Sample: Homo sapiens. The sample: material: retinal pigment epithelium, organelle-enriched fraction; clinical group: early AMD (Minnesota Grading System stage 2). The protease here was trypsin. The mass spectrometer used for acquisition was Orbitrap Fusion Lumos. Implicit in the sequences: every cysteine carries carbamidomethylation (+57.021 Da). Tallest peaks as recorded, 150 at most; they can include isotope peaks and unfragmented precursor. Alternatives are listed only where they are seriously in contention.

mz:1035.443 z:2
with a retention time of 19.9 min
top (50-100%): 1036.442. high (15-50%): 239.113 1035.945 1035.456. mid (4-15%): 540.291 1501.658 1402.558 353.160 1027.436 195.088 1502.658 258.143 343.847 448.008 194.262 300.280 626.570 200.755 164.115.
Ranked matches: {"THNSEVEEDDMDKHQQK": "probable"}
Modified residues: none; Explained intensity: 26%; Bond coverage: 4 of 16; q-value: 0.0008; Species: Homo sapiens; Residues whose order the peaks leave open: T1-H2, S4-E5, V6-K13, H14-K17
Fragment matches: y4 540.291; y12 1501.658; b2 239.113; b3 353.160; y2-NH3 258.143; y12 isotope 1502.658